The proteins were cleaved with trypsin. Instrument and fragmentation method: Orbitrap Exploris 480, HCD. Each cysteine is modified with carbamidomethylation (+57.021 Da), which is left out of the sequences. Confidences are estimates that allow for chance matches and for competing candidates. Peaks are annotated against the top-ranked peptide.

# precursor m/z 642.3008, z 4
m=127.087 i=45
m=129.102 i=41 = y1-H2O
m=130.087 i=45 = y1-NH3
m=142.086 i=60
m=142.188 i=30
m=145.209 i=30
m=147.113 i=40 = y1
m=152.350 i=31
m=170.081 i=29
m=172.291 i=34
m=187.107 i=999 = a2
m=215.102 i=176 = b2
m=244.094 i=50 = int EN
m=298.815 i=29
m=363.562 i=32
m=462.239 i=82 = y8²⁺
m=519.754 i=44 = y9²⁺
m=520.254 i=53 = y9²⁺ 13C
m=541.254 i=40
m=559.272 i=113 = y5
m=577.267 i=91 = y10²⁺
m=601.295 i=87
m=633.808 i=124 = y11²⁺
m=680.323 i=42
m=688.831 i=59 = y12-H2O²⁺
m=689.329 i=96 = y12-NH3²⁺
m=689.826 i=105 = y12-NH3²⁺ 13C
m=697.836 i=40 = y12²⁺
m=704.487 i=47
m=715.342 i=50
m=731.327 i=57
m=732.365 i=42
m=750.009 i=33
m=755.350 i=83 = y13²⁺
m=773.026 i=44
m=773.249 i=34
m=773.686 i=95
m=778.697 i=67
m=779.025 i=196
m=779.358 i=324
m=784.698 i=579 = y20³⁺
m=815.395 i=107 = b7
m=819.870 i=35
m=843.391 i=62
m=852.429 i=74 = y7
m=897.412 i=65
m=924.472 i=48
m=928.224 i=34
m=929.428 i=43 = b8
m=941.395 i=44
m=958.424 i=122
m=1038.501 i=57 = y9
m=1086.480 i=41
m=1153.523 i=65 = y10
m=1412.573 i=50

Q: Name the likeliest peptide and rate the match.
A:
  DVSDRIENQDQLDDAHRPGEEK (prob. 0.99)

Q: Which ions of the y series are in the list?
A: y1, y5, y7, y8, y9, y10, y11, y12, y13 and y20.